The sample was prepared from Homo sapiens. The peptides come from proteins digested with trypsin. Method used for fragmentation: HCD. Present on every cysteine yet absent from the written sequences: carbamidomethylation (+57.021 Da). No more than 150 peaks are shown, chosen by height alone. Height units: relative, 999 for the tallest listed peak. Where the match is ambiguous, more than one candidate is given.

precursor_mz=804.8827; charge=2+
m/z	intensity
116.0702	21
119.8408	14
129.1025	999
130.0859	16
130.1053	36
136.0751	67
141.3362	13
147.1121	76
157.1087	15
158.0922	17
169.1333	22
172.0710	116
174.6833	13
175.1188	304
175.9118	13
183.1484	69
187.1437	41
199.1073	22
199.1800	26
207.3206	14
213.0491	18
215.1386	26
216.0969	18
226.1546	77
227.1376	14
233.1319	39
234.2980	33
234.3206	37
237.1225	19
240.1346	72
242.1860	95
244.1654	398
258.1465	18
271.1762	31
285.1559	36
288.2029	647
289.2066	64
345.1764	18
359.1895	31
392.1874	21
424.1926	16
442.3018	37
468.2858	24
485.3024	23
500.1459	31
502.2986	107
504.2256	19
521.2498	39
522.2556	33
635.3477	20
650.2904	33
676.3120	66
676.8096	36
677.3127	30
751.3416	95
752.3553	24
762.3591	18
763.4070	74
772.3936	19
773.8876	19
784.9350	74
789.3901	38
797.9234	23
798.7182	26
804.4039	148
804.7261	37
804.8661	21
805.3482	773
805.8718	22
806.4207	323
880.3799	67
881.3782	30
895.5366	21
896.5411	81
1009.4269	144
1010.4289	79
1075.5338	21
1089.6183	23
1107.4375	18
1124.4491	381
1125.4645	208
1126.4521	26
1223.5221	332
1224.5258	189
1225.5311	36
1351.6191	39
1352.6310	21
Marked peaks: 175.1188 y1, 521.2498 y4, 650.2904 y5, 751.3416 y6, 880.3799 y7, 1009.4269 y8, 1124.4491 y9, 1223.5221 y10, 1351.6191 y11, 676.3120 y11^2, 258.1465 b2, 485.3024 b4, 157.1087 y1-18, 158.0922 y1-17, 504.2256 y4-17, 1107.4375 y9-17, 240.1346 b2-18, 468.2858 b4-17, 676.8096 y11^2+i, 677.3127 y11^2+2i, 881.3782 y7+i, 1010.4289 y8+i, 1224.5258 y10+i, 1225.5311 y10+2i, 1352.6310 y11+i
Best candidate: [+43.0058]-TLKVDEETENTMR - secure
Modified residues: carbamylation on the N-terminus
Precursor mass error: +2.9 ppm
Protein: Collagen alpha-1(XII) chain (COL12A1, Q99715)
Position in protein: 1001-1013
Taxon: Homo sapiens
Precursor neutral mass: 1607.751 Da